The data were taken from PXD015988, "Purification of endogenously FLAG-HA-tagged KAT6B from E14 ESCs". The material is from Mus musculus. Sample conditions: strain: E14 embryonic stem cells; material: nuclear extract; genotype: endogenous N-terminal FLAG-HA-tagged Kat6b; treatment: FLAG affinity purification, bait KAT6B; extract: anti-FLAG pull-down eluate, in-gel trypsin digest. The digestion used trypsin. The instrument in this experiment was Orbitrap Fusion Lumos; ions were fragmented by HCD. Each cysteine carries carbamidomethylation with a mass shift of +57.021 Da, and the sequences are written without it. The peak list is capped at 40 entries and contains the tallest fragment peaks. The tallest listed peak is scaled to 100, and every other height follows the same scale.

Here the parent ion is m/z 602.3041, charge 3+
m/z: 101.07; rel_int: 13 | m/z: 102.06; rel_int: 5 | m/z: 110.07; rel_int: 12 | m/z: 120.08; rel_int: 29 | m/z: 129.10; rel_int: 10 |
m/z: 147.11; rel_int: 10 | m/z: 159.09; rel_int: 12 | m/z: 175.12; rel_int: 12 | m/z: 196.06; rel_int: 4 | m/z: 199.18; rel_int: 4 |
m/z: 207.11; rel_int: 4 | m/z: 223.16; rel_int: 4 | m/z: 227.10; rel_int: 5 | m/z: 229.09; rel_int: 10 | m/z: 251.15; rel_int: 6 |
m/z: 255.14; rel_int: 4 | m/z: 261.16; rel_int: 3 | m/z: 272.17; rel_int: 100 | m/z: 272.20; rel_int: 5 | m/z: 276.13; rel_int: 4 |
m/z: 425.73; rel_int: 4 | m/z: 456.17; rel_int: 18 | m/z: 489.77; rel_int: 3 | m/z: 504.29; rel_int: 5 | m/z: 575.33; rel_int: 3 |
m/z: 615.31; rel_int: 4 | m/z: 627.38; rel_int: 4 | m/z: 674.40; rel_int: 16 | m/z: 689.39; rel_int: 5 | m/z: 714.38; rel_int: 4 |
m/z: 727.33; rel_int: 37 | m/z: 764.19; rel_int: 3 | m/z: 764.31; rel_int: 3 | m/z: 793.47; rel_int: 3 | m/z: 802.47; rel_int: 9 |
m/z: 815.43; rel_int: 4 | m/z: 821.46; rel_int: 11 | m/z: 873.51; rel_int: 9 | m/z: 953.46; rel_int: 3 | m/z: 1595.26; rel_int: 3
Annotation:
| m/z | ion |
|---|---|
| 175.12 | y1 +R |
| 272.17 | y2 +P |
| 727.33 | y6 |
| 504.29 | b5 |
| 674.40 | b7 +VA |
| 821.46 | b8 +F |
| 255.14 | y2-NH3 |
| 793.47 | a8 |
| 227.10 | EP internal |
| 276.13 | FQ internal |
| 456.17 | PEND internal |
| 575.33 | PVHAVA internal |
| 101.07 | immonium Q |
| 102.06 | immonium E |
| 110.07 | immonium H |
| 120.08 | immonium F |
First choice: VPVHAVAFQEPENDPR (prob. 90%)
Mods: none; Elemental formula: C80H121N23O25; Intensity explained: 68%; Cleavages seen: 6 of 15; Organism: Mus musculus